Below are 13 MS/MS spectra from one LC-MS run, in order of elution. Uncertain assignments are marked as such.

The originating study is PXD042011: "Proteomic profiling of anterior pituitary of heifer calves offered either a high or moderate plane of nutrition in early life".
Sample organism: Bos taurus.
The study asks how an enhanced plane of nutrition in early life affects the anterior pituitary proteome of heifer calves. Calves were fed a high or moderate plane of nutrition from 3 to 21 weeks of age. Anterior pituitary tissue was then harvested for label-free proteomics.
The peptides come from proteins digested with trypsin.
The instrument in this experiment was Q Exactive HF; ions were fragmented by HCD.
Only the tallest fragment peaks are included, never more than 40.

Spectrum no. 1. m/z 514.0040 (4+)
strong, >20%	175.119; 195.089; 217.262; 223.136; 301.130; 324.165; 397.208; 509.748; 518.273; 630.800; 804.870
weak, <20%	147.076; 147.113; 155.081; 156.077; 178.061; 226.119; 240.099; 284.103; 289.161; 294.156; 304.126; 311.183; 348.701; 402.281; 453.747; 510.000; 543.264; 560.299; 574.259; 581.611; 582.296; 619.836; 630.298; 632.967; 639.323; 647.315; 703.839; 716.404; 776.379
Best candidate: GPRPGRGDIEQNESDNRR [firm]
Modified residues: none; Precursor mass error: +1.2 ppm; Backbone bonds with an ion: 10 of 17; Observed mass: 2051.987 Da; Stretches of unproven order: G1-P2, P4-D8, S14-D15, N16-R17
Peak annotations: b2 = 155.081, y1 = 175.119, y3++ = 223.136, b3-NH3 = 294.156, b3 = 311.183, y5++ = 324.165, b8++ = 397.208, b9++ = 453.747, parent-NH3++++ = 509.748, parent-NH3++++ M+1 = 510.000, b10++ = 518.273, y4-NH3 = 543.264, y9++ = 574.259, y15+++ = 581.611, b11++ = 582.296, y5-NH3 = 630.298, y10++ = 630.800, b12++ = 639.323, y5 = 647.315, b13++ = 703.839, b15++ = 804.870

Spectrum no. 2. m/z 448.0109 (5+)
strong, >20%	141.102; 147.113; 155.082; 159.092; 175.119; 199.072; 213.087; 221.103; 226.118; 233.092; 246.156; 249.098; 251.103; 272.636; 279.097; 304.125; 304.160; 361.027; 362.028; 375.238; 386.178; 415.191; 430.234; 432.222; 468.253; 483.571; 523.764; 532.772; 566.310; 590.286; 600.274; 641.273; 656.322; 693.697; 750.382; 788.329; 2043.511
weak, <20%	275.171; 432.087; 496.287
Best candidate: GGRDWSEHSQRLEEHQER [good]
Modified residues: none; Precursor mass error: +0.7 ppm; Backbone bonds with an ion: 6 of 17; Observed mass: 2235.018 Da; Stretches of unproven order: G1-D4, W5-E7, S9-H15
Peak annotations: immonium W = 159.092, y1 = 175.119, y2 = 304.160, b4 = 386.178, y3-NH3 = 415.191, y3 = 432.222, y11+++ = 483.571, b6-H2O = 641.273, y10++ = 656.322, b7 = 788.329

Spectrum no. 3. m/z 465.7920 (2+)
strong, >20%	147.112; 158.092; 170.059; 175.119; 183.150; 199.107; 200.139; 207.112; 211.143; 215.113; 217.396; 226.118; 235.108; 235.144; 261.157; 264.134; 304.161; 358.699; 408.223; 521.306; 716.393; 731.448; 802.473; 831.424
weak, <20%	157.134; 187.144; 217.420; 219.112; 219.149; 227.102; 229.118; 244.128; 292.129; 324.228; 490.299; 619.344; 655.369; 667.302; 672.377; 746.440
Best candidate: KAPILFNK [firm]
Modified residues: none; Precursor mass error: -0.4 ppm; Backbone bonds with an ion: 6 of 7; Observed mass: 929.569 Da; Stretches of unproven order: P3-I4
Peak annotations: y1 = 147.112, b2 = 200.139, y2-NH3 = 244.128, y2 = 261.157, internal PIL = 324.228, y3 = 408.223, y4 = 521.306, y6 = 731.448, y7 = 802.473
Looks chimeric with: LTPETLTR (2+), giving y1 = 175.119, y4 = 490.299, y5 = 619.344, b6 = 655.369, y6 = 716.393

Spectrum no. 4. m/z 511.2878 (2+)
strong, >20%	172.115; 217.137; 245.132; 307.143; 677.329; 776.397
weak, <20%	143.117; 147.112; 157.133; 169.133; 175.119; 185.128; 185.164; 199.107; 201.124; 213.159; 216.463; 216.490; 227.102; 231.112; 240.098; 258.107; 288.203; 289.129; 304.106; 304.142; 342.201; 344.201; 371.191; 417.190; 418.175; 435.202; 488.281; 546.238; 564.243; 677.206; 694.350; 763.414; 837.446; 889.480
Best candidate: IALQQSFSK [fair]
Observed mass: 1020.561 Da
Peak annotations: y1 = 147.112, a2 = 157.133, b2 = 185.128, y7 = 837.446

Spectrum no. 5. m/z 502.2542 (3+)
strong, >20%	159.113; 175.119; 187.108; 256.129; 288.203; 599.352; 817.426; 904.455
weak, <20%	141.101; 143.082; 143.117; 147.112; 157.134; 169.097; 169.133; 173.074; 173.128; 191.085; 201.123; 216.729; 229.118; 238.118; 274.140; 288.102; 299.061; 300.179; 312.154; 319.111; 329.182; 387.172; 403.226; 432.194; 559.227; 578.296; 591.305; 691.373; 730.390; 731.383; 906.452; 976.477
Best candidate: KVESFELLC[Carbamidomethyl]DHK [tentative]
Observed mass: 1503.741 Da
Peak annotations: y1 = 147.112, y4 = 559.227, b5 = 591.305

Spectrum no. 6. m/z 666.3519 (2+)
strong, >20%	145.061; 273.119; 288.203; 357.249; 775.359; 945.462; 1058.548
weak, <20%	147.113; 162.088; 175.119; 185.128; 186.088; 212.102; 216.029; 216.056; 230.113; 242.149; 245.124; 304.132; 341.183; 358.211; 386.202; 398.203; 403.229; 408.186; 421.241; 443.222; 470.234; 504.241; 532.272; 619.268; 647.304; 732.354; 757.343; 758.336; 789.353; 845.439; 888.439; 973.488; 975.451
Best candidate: RTPDGFDSVPLK [good]
Modified residues: none; Precursor mass error: +0.8 ppm; Backbone bonds with an ion: 5 of 11; Observed mass: 1330.689 Da; Stretches of unproven order: R1-D4, F6-D7, S8-V9, P10-L11
Peak annotations: y1 = 147.113, y3 = 357.249, y7++ = 403.229, b4 = 470.234, b7 = 789.353, y8-NH3 = 845.439, b9 = 975.451
Looks chimeric with: SGQLGLQDEDLR (2+), giving b2 = 145.061, y1 = 175.119, b3 = 273.119, y2 = 288.203, b4 = 386.202, b5 = 443.222, y4 = 532.272, y6 = 775.359, y7 = 888.439, y8 = 945.462, y9 = 1058.548

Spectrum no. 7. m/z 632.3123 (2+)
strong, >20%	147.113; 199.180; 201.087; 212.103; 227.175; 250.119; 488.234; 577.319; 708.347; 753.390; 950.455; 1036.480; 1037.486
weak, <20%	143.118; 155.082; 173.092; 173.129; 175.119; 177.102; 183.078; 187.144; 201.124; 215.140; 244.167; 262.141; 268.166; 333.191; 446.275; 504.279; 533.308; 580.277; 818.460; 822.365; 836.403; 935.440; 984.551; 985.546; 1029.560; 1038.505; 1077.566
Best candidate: EAINQMMLSAR [firm]
Modified residues: none; Precursor mass error: -0.9 ppm; Backbone bonds with an ion: 8 of 10; Observed mass: 1262.610 Da; Stretches of unproven order: E1-A2, S9-A10
Peak annotations: a2 = 173.092, y1 = 175.119, b2-H2O = 183.078, b2 = 201.087, y3 = 333.191, y4 = 446.275, y5 = 577.319, y6 = 708.347, y7 = 836.403, y8 = 950.455

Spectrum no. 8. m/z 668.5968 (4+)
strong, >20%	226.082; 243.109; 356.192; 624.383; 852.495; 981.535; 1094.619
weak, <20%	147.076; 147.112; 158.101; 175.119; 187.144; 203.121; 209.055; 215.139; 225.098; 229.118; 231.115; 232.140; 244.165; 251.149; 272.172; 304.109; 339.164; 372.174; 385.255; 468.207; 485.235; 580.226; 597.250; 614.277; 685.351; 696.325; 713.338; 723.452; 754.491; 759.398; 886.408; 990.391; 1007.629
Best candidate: SSPSEVVEFTTC[Carbamidomethyl]PDKPGVPVKPSVK [tentative]
Observed mass: 2670.358 Da
Peak annotations: a2 = 147.076, y1 = 147.112, y7 = 754.491, y10 = 1007.629
Looks chimeric with: NQLEEVPAALPR (2+), giving y1 = 175.119, b2 = 243.109, y2 = 272.172, b3 = 356.192, y3 = 385.255, b4 = 485.235, b5 = 614.277, y6 = 624.383, y7 = 723.452, y8 = 852.495, y9 = 981.535, y10 = 1094.619

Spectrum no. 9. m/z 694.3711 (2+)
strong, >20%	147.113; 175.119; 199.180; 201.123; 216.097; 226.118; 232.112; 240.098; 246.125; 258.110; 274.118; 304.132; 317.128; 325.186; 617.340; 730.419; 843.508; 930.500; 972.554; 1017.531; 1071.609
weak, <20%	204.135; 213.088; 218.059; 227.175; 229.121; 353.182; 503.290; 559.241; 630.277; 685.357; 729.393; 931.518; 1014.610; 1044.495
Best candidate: VGC[Carbamidomethyl]VELLNTVQR [firm]
Modified residues: carbamidomethylation on C3; Precursor mass error: -0.9 ppm; Backbone bonds with an ion: 7 of 11; Observed mass: 1386.728 Da; Stretches of unproven order: V1-C3, T9-Q11
Peak annotations: y1 = 175.119, b3 = 317.128, y4 = 503.290, y5 = 617.340, parent-H2O++ = 685.357, y6 = 730.419, y7 = 843.508, y8 = 972.554, y9 = 1071.609

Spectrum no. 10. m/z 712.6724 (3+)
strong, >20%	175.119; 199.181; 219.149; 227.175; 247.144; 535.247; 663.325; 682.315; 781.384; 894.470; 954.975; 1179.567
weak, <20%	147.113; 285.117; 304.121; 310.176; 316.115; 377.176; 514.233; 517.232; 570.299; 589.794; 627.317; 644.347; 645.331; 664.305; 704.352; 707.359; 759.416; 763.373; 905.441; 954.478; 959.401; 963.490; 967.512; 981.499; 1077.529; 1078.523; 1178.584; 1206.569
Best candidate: RFNSGTYNNQWMIVDYK [good]
Modified residues: none; Precursor mass error: +2.8 ppm; Backbone bonds with an ion: 4 of 16; Observed mass: 2134.995 Da; Stretches of unproven order: R1-T6, Y7-Q10, W11-D15
Peak annotations: y1 = 147.113, y2 = 310.176, y9-H2O++ = 589.794, b6 = 663.325, y7 = 954.478, y9-H2O = 1178.584, y9-NH3 = 1179.567

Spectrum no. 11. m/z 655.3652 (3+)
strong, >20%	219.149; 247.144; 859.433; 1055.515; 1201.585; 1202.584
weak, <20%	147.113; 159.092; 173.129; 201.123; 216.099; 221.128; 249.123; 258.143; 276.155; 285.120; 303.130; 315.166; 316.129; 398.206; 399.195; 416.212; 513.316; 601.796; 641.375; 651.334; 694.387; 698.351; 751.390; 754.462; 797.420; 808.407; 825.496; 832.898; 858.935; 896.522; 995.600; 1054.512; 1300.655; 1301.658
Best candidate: VNEIRDILAQSPAAEPLK [tentative]
Observed mass: 1963.074 Da
Peak annotations: y1 = 147.113, a3 = 315.166
Looks chimeric with: VFTNSLVFGTSDRVYEK (3+), giving b2 = 247.144, y2 = 276.155, y5 = 694.387, y9 = 1054.512, y10 = 1201.585, y11 = 1300.655

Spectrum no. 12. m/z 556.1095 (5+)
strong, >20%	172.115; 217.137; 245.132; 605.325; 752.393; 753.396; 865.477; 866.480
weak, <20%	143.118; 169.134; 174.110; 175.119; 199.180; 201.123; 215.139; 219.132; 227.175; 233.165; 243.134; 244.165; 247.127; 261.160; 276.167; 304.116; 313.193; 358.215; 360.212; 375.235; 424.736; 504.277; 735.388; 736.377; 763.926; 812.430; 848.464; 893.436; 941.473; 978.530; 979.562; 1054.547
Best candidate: IEEIRLEGNPVILGKHPNSFIC[Carbamidomethyl]LK [tentative]
Observed mass: 2775.511 Da
Peak annotations: a2 = 215.139, b2 = 243.134, y13++ = 763.926, b7-H2O = 865.477, b9 = 1054.547

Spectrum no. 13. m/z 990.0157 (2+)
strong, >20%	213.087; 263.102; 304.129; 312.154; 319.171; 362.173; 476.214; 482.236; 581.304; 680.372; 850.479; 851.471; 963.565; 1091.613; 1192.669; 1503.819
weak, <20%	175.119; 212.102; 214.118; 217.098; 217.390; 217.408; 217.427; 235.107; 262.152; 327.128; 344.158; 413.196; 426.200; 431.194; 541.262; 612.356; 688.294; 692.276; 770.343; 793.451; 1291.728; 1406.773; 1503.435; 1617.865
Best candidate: FDVNPDVTQIGLVVYGSR [firm]
Modified residues: none; Precursor mass error: +0.4 ppm; Backbone bonds with an ion: 16 of 17; Observed mass: 1978.017 Da; Stretches of unproven order: F1-D2
Peak annotations: y1 = 175.119, internal NP = 212.102, internal PD = 213.087, internal VN = 214.118, a2 = 235.107, y2 = 262.152, b2 = 263.102, internal PDV = 312.154, y3 = 319.171, internal NPD = 327.128, b3-H2O = 344.158, b3 = 362.173, internal DVNP = 426.200, b4 = 476.214, y4 = 482.236, internal PDVTQ = 541.262, y5 = 581.304, y6 = 680.372, b6 = 688.294, b7-NH3 = 770.343, y7 = 793.451, y8 = 850.479, y9 = 963.565, y10 = 1091.613, y11 = 1192.669, y12 = 1291.728, y13 = 1406.773, y14 = 1503.819, y15 = 1617.865